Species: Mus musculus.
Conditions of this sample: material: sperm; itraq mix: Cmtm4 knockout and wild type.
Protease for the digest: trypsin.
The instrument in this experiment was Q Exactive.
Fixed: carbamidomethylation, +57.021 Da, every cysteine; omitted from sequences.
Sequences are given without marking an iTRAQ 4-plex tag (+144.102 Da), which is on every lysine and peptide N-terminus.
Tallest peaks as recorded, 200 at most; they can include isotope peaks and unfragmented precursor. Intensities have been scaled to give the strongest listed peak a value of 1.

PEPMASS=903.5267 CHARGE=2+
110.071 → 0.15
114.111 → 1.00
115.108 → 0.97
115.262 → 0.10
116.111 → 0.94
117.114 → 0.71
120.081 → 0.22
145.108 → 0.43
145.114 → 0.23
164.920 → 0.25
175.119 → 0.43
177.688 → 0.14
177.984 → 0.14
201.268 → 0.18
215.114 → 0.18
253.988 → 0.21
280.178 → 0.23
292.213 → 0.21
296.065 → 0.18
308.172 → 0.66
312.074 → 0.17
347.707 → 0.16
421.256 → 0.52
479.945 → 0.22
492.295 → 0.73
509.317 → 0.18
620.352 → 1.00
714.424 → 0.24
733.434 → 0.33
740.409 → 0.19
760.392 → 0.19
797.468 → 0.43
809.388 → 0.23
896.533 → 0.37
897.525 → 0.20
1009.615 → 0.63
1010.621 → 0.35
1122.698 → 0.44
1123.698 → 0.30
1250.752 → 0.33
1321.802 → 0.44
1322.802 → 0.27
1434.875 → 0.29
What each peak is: y1 +R = 175.119, y7 = 714.424, b1 +Y = 308.172, b2 +L = 421.256, b3 +A = 492.295, b4 +Q = 620.352, b5 +I = 733.434, y2-NH3 = 215.114, y9-CH4SO = 896.533, y10-CH4SO = 1009.615, y11-CH4SO = 1122.698, y12-CH4SO = 1250.752, y14-CH4SO = 1434.875, a1 = 280.178, whole tag = 145.108, tag reporter = 114.111, tag reporter = 115.108, tag reporter = 116.111, tag reporter = 117.114, y10-CH4SO 13C = 1010.621, y11-CH4SO 13C = 1123.698
Peptide: YLAQIIVM[+15.9949]GVQVVGR
Reliability: 99%
Mods: oxidation on M8
Chemical formula: C79[13C]3H140N21[15N]O21S
Calculated monoisotopic mass: 1805.0355 Da
Precursor mass error: +1.8 ppm
Explained intensity: 70%
Backbone bonds with an ion: 7 of 14
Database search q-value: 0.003
Residues the ladder does not order: I6-M8, G9-G14